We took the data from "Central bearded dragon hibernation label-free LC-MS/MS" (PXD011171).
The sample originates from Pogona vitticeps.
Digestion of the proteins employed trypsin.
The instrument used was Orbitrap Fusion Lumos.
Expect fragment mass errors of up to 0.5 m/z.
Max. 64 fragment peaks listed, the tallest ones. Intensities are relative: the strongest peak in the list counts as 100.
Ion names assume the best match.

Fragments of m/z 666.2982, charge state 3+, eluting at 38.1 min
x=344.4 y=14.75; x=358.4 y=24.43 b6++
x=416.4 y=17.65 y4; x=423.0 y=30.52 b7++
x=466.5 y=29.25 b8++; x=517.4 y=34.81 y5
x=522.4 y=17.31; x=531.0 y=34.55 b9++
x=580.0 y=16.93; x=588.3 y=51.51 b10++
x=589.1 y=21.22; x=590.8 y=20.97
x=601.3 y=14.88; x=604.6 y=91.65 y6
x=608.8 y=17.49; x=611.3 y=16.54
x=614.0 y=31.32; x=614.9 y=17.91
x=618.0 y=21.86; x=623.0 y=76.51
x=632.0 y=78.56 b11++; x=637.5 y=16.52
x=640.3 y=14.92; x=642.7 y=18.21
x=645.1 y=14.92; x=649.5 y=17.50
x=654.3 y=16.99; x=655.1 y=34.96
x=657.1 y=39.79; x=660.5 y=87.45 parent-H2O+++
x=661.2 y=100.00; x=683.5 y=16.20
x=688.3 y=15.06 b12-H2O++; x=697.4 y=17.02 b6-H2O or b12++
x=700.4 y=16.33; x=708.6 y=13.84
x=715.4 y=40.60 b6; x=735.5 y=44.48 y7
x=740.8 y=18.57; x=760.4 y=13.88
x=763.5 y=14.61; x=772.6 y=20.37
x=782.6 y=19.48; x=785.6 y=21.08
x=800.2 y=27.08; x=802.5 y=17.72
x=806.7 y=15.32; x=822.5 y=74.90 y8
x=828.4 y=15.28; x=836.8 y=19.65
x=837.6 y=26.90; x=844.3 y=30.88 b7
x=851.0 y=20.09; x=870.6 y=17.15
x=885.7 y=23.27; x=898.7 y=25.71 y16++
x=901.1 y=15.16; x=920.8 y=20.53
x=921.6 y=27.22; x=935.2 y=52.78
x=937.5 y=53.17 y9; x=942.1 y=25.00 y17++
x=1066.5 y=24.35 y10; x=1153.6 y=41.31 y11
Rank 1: NSYRGHESEDSMSTLAGR, 99%
PTMs: none
Molecular formula: C79H125N27O32S
Monoisotopic mass: 1995.8705 Da
Mass error: +1.2 ppm
Explained intensity: 46%
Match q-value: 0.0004
Residues the ladder does not order: Y3-H6, L15-R18